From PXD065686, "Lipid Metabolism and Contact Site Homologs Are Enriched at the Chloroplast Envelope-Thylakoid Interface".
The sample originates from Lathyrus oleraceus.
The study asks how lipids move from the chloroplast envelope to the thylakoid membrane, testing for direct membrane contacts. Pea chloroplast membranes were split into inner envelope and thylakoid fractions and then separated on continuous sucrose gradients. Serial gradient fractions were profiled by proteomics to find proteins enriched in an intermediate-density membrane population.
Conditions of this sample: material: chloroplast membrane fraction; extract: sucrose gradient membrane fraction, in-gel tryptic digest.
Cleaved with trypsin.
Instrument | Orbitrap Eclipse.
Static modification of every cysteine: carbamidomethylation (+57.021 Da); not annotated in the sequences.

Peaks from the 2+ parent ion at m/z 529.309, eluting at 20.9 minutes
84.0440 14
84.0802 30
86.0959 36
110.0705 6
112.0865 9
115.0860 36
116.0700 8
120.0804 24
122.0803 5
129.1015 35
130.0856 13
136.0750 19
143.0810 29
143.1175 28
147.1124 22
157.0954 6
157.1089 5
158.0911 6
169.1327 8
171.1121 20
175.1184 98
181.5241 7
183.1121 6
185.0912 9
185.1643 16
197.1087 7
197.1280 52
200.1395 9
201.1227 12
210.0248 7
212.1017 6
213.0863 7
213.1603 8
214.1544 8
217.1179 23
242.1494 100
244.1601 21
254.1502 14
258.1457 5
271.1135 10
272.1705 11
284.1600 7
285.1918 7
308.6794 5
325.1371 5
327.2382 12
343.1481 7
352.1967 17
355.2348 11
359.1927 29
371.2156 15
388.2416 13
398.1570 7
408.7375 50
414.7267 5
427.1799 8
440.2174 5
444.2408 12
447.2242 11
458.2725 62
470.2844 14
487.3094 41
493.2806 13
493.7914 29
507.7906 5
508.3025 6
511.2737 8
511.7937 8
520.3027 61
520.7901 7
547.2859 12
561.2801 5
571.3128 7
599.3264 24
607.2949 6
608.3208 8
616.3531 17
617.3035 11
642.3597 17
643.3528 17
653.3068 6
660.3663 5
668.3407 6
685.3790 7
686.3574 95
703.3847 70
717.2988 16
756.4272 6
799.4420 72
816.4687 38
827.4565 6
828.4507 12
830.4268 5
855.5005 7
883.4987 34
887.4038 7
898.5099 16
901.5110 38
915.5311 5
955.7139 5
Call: AAVLSEVGRR 99%
Mods: none | Chemical formula: C44H80N16O14 | Calculated monoisotopic mass: 1056.6040 Da | Share of listed intensity explained: 64% | Bond coverage: 8 of 9 | From protein: SLH domain-containing protein (KIW84_022914, A0A9D4YFH8) | Species: Pisum sativum | Observed mass: 1056.603 Da | Order not fixed by the main ion series: G8-R9
Annotated peaks:
m/z 84.0440: immonium E-H2O
m/z 86.0959: immonium L/I
m/z 112.0865: immonium R-NH3
m/z 115.0860: a2
m/z 129.1015: internal-VG-CO
m/z 143.0810: b2
m/z 143.1175: internal-AV-CO
m/z 157.0954: internal-VG
m/z 157.1089: y1-H2O
m/z 158.0911: y1-NH3
m/z 171.1121: internal-AV
m/z 175.1184: y1
m/z 183.1121: internal-LS-H2O
m/z 185.1643: internal-VL-CO
m/z 201.1227: internal-LS
m/z 213.1603: internal-VL
m/z 214.1544: a3
m/z 242.1494: b3
m/z 308.6794: y5++
m/z 327.2382: a4
m/z 352.1967: y6++
m/z 355.2348: b4
m/z 371.2156: y3-NH3
m/z 388.2416: y3
m/z 408.7375: y7++
m/z 458.2725: y8++
m/z 470.2844: y4-NH3
m/z 487.3094: y4
m/z 493.7914: y9++
m/z 520.3027: p-H2O++
m/z 571.3128: b6
m/z 599.3264: y5-NH3
m/z 616.3531: y5
m/z 685.3790: y6-H2O
m/z 686.3574: y6-NH3
m/z 703.3847: y6
m/z 799.4420: y7-NH3
m/z 816.4687: y7
m/z 855.5005: a9
m/z 883.4987: b9
m/z 898.5099: y8-NH3
m/z 915.5311: y8